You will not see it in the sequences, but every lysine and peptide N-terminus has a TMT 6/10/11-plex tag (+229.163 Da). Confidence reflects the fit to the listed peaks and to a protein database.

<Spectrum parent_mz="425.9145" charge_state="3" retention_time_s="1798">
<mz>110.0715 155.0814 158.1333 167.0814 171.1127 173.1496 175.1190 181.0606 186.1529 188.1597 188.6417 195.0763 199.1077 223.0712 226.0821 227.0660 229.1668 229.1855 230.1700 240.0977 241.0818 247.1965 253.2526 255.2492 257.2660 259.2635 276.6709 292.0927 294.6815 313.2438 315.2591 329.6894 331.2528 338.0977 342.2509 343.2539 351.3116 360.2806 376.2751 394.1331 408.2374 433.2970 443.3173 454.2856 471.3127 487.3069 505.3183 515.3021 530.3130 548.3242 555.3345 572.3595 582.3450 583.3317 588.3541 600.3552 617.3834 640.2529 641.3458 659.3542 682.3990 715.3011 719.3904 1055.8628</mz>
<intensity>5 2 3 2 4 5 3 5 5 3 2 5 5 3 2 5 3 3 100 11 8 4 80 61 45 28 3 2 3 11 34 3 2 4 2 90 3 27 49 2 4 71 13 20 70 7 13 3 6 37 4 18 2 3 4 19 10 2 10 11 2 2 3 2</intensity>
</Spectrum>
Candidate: LQEQDGK, probability 0.98
Chemical formula: C49[13C]8H96N12[15N]2O18
Precursor error: -1.5 ppm
Share of listed intensity explained: 56%
Cleavages seen: 6 of 6
Neutral mass: 1274.722 Da
Residues the ladder does not order: none
Ion assignments: 188.6417 (y1^2), 230.1700 (tag ion), 315.2591 (a1), 329.6894 (y4-H2O^2), 343.2539 (b1), 376.2751 (y1), 433.2970 (y2), 443.3173 (a2), 454.2856 (b2-NH3), 471.3127 (b2), 530.3130 (y3-H2O), 548.3242 (y3), 572.3595 (a3), 582.3450 (b3-H2O), 583.3317 (b3-NH3), 600.3552 (b3), 659.3542 (y4-NH3)

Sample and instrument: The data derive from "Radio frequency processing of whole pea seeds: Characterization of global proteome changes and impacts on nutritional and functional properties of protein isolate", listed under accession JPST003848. Origin (species): Lathyrus oleraceus subsp. oleraceus. Proteins were digested with trypsin. Measurements were performed with Q Exactive as the instrument.